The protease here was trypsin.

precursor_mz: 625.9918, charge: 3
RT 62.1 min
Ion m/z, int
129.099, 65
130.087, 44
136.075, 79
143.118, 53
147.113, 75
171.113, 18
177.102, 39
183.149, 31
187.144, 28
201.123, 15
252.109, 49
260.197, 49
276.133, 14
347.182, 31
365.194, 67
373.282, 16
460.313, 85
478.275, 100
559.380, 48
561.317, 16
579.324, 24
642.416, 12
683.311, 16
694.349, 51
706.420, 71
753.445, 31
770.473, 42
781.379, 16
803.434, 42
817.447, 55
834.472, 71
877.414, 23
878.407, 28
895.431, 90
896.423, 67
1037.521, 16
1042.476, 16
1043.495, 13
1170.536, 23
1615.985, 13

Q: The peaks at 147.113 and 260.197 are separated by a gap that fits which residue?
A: The separation is 113.084, consistent with leucine or isoleucine (L/I) at residue mass 113.084.

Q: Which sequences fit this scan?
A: HNLLTDSGGFQM[Oxidation]VSLLK [99%]

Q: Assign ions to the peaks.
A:
478.275: b4
895.431: b9
460.313: y4
147.113: y1
834.472: y7
706.420: y6
365.194: b3
817.447: y7-NH3
694.349: b6
252.109: b2
260.197: y2
559.380: y5
130.087: y1-NH3
770.473: y7-CH4SO
347.182: b3-H2O
878.407: b9-NH3
187.144: y3++
579.324: b5
1170.536: b11
877.414: b9-H2O
781.379: b7
373.282: y3
1042.476: b10
561.317: b5-H2O
201.123: internal-SL
276.133: internal-FQ
642.416: y6-CH4SO

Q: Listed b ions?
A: b2, b3, b4, b5, b6, b7, b9, b10 and b11.

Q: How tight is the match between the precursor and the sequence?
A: m/z (calc) = 625.9926; error = -1.3 ppm.

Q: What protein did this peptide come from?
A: Queuine tRNA-ribosyltransferase catalytic subunit 1 (SMACR_07372, A0A8S8ZNP6), residues 102 to 118.

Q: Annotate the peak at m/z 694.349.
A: The annotation at m/z 694.349 is b6, which stands for the first 6 residues (HNLLTD), charge 1+.